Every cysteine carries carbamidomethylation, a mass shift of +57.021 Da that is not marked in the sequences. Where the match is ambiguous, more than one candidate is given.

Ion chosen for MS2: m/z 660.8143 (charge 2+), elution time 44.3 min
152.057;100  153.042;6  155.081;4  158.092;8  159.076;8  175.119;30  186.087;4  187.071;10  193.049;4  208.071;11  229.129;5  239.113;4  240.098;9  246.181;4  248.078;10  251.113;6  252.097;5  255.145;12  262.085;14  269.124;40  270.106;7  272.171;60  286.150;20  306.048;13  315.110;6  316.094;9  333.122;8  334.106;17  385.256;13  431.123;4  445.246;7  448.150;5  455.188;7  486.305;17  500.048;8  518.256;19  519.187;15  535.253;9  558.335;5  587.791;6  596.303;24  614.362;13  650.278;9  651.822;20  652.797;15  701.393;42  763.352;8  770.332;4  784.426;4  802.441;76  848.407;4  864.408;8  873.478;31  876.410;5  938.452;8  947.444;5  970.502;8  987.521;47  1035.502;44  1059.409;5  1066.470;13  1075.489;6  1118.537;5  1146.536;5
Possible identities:
* DAM[Oxidation]NATSQTLPR [99%]
PTMs: oxidation on M3; Calculated mass: 1319.6140 Da; Protein's organism: Ruegeria pomeroyi; Precursor neutral mass: 1319.614 Da; Residues whose order the peaks leave open: D1-A2
Annotated peaks:
y(1)-NH3	158.092
a(2)	159.076
y(1)	175.119
int(NA)	186.087
b(2)	187.071
y(2)-NH3	255.145
int(M[Oxidation]N)	262.085
b(3)-CH4SO	270.106
y(2)	272.171
b(3)-H2O	316.094
int(AM[Oxidation]N)	333.122
b(3)	334.106
y(3)	385.256
b(4)-NH3	431.123
b(4)	448.150
b(5)-CH4SO	455.188
y(4)	486.305
b(5)	519.187
y(5)	614.362
y(6)	701.393
y(7)-H2O	784.426
y(7)	802.441
y(8)	873.478
y(9)-NH3	970.502
y(9)	987.521
Likely also present: QQSDTLDCEVK, 2+, precursor 661.80. Ions: y(2) 246.181, y(4) 535.253, y(5) 650.278, y(7) 864.408, y(9) 1066.470

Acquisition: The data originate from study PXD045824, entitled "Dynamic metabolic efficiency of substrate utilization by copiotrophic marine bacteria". The study covers Alteromonas macleodii and Ruegeria pomeroyi DSS-3. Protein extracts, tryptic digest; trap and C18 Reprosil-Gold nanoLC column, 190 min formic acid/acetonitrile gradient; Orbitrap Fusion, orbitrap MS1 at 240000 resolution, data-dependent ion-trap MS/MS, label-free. Conditions of this sample: strain: DSS-3; material: cells; medium: glucose + acetate. Cleaved with trypsin. Instrument | Orbitrap Fusion.